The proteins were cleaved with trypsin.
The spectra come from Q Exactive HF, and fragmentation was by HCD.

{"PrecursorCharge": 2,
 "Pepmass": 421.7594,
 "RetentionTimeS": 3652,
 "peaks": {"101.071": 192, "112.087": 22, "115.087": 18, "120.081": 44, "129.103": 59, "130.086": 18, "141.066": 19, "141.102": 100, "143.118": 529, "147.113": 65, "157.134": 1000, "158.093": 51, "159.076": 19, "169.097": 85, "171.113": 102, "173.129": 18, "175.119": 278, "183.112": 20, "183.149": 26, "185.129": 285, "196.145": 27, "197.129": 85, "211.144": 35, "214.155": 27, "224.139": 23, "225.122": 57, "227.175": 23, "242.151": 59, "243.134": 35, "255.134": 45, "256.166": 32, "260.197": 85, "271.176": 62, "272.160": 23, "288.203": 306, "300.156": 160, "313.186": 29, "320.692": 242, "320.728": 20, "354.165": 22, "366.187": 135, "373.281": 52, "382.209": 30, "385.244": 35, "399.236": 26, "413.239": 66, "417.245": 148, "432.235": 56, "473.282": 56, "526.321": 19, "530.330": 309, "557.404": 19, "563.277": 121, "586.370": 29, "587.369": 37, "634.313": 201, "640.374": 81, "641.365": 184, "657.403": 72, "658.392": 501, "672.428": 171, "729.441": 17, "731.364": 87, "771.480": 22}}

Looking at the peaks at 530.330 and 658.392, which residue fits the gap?
The peaks are 128.062 apart, matching glutamine (Q) with residue mass 128.059.

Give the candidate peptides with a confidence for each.
ALQLELR
Confidence in the match: very strong, 99%
Other candidates: none close

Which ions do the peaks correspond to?
101.071 -> immonium Q, 112.087 -> immonium R-NH3, 157.134 -> a2, 158.093 -> y1-NH3, 175.119 -> y1, 185.129 -> b2, 214.155 -> internal LQ-CO, 225.122 -> internal LE-H2O, 242.151 -> internal LQ, 243.134 -> internal LE, 271.176 -> y2-NH3, 288.203 -> y2, 313.186 -> b3, 320.692 -> y5-H2O++, 399.236 -> y3-H2O, 417.245 -> y3, 530.330 -> y4, 640.374 -> y5-H2O, 641.365 -> y5-NH3, 658.392 -> y5, 771.480 -> y6
Further peaks fit a co-eluting peptide: ALALANLR [z=2] - 256.166 -> b3, 473.282 -> y4, 586.370 -> y5, 657.403 -> y6